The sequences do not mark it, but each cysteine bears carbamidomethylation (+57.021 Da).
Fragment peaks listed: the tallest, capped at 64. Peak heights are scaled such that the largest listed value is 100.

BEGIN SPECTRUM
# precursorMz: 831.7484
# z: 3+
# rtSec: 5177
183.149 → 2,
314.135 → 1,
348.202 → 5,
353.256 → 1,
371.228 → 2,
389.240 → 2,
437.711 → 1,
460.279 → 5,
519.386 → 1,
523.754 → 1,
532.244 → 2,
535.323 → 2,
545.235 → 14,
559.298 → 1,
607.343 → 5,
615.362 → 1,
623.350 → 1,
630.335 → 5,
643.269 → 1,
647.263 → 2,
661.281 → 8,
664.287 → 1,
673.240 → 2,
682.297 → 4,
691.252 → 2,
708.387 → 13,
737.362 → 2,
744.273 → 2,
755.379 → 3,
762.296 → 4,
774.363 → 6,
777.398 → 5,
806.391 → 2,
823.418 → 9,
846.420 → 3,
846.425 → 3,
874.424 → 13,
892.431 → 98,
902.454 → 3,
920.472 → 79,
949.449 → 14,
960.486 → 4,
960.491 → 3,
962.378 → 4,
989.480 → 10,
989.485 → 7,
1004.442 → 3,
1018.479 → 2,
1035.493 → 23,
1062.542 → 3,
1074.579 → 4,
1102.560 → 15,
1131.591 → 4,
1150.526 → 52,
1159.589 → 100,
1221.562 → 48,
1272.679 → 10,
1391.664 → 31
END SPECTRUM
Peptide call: PLHPGGAFDPLGLADDPDTFAELK - confident
Mods: none
Molecular formula: C114H169N27O36
Theoretical neutral mass: 2492.2224 Da
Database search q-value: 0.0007
Precursor neutral mass: 2492.223 Da
Cleavage: one end was not made by the enzyme
Annotation: 183.149 (a2) | 314.135 (internal-PDT) | 348.202 (b3) | 371.228 (y3-18) | 389.240 (y3) | 437.711 (b9-18(2+)) | 460.279 (y4) | 545.235 (internal-PGGAFD) | 559.298 (b6) | 607.343 (y5) | 630.335 (b7) | 661.281 (internal-PDTFAE) | 708.387 (y6) | 777.398 (b8) | 806.391 (y7-17) | 823.418 (y7) | 874.424 (b9-18) | 892.431 (b9) | 902.454 (y8-18) | 920.472 (y8) | 989.485 (b10) | 1018.479 (y9-17) | 1035.493 (y9) | 1074.579 (a11) | 1102.560 (b11) | 1131.591 (a12) | 1150.526 (y10) | 1159.589 (b12) | 1221.562 (y11) | 1272.679 (b13) | 1391.664 (y13)

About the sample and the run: Material from Chlamydomonas reinhardtii was analysed. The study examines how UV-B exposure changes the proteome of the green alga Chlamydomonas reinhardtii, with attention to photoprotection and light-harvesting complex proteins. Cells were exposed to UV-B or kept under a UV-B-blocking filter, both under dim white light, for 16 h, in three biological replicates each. The proteins were cleaved with trypsin. Instrument = Q Exactive HF.